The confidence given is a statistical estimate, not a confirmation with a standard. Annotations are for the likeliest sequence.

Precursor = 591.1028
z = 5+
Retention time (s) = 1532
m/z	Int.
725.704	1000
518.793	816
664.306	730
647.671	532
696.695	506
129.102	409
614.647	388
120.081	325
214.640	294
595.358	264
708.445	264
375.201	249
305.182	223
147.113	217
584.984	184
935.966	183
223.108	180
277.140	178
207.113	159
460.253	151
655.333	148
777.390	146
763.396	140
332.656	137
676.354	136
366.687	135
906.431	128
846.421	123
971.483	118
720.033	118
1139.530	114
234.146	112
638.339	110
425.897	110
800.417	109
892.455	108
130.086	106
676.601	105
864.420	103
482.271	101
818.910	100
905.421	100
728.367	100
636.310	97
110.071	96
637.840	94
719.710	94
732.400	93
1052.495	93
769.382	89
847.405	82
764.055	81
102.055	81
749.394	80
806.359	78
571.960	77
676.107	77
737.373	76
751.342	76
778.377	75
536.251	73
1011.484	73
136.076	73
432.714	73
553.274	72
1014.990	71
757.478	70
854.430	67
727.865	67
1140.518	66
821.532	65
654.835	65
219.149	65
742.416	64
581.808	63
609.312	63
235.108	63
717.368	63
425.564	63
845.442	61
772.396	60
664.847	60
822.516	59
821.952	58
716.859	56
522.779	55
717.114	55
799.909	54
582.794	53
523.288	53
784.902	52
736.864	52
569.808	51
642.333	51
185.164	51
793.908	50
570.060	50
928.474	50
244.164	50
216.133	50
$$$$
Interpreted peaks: y1 +K 147.113, y2 +S 234.146, y3 +A 305.182, y9 2+ 518.793, y15 3+ 571.960, y16 3+ +Q 614.647, y17 3+ +V 647.671, y18 3+ +F 696.695, y19 3+ +S 725.704, y20 3+ +I 763.396, b4 536.251, b5 +Q 664.306, b5 2+ 332.656, b6 +I 777.390, b7 +S 864.420, b7 2+ 432.714, b8 +F 1011.484, b17 2+ 1014.990, y1-H2O 129.102, y1-NH3 130.086, y2-H2O 216.133, a2 223.108, a5 636.310, a6 749.394, int. SF-CO 207.113, int. SF 235.108, int. FVQ 375.201, int. PGHDLR 676.354, imm(E) 102.055, imm(H) 110.071, imm(F) 120.081, imm(Y) 136.076
Proposed sequence: SYREQISFVQDRPGHDLRYAIDASK (firm)
Modified residues: none | Chemical formula: C129H199N39O41 | Monoisotopic mass: 2950.4686 Da | Precursor mass error: +3.1 ppm | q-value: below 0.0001 | Organism: Akkermansia muciniphila | Observed mass: 2950.478 Da | Order not shown by the fragments: S1-E4, D11-D16, R18-D22

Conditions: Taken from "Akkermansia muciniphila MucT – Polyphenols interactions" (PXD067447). The biological source of the sample is Akkermansia muciniphila ATCC BAA-835. Proteins were subjected to digestion with trypsin. Instrument: Orbitrap Exploris 480; fragmentation: HCD.